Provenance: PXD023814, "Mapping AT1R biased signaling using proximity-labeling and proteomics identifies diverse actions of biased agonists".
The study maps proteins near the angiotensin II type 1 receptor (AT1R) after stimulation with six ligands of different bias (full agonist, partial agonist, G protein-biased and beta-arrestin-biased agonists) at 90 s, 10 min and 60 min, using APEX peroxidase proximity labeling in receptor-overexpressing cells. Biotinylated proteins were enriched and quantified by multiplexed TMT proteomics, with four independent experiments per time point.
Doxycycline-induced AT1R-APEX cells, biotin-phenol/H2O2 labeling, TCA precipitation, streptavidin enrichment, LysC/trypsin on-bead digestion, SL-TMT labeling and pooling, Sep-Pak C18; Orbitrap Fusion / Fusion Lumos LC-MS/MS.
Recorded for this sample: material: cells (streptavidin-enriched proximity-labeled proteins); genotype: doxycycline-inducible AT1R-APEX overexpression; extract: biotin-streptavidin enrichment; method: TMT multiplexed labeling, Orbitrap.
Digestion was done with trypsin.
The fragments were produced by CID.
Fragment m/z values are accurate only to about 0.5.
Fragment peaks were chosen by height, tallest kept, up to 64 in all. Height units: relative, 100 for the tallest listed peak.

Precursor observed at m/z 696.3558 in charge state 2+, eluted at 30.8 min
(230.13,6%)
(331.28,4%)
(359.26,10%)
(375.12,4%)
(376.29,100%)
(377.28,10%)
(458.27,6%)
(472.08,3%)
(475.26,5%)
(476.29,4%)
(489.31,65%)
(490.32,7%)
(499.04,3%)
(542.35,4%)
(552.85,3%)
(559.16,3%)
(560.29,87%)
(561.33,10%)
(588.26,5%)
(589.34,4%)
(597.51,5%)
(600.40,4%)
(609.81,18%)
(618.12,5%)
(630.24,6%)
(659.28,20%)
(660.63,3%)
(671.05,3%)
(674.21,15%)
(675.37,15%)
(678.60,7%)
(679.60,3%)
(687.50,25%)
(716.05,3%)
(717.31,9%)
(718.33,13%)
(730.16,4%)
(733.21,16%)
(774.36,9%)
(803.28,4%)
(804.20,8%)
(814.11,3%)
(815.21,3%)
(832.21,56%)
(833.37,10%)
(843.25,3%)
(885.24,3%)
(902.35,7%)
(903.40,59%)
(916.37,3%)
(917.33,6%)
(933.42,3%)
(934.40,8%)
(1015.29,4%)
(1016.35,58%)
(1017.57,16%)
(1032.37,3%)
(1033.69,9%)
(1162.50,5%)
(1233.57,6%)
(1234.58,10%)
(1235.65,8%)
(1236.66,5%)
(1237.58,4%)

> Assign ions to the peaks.
359.26 [y1-17], 375.12 [b3], 376.29 [y1], 377.28 [y1 13C], 472.08 [b4-18], 489.31 [y2], 490.32 [y2 13C], 542.35 [y3-18], 552.85 [y8^2+], 560.29 [y3], 561.33 [y3 13C], 609.81 [y9^2+], 618.12 [b5], 659.28 [y4], 687.50 [prec-18^2+], 716.05 [b6-17], 733.21 [b6], 774.36 [y5], 814.11 [b7-18], 832.21 [b7], 833.37 [b7 13C], 885.24 [b8-18], 902.35 [y6], 903.40 [b8], 1016.35 [b9]

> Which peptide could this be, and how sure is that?
(ac)-MNSDQDVALK(tmt) (very strong)

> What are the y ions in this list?
y1, y2, y3, y4, y5, y6, y8 and y9.

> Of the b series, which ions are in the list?
b3, b5, b6, b7, b8 and b9.